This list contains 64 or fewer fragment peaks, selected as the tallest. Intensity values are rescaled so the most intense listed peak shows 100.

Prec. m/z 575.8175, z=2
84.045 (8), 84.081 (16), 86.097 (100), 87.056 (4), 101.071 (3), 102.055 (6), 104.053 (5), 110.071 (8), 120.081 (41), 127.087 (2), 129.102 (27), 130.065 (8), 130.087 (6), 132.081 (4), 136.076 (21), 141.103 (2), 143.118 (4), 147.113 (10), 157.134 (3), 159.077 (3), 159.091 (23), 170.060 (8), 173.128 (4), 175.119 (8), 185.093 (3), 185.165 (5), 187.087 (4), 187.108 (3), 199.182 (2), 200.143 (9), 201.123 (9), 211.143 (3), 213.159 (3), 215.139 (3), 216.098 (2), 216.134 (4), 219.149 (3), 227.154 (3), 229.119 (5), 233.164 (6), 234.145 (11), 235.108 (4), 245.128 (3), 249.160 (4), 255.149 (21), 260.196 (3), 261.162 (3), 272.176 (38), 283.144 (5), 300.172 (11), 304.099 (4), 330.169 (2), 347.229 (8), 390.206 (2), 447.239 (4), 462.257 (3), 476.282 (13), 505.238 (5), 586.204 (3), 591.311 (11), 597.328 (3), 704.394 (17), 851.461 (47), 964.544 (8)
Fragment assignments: 86.097 = Imm-L/I, 120.081 = Imm-F, 159.091 = Imm-W, 173.128 = internal LS-CO, 175.119 = y1, 201.123 = internal LS, 215.139 = internal TL, 229.119 = internal LD, 233.164 = internal LF-CO, 261.162 = internal LF, 272.176 = a2, 300.172 = b2, 447.239 = b3, 476.282 = y4, 591.311 = y5, 704.394 = y6, 851.461 = y7, 964.544 = y8
Peptide matches:
#1 WLFLDTLSR (0.99)
Chemical formula: C55H83N13O14 | Calculated mass: 1149.6182 Da | Precursor mass error: +1.9 ppm | Matched intensity: 56% | Measured neutral mass: 1149.620 Da | Order not fixed by the main ion series: T6-S8

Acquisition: The specimen is from Maribacter sp. MAR_2009_72. Experimental condition: strain: MAR_2009_72 (DSM 29384); material: cells; medium: HaHa_100V with 0.3 g/L casamino acids; treatment: galactose; dose: 2 g/L; time: harvest at OD600 0.25. Digest: trypsin. Acquisition: HCD on Q Exactive HF.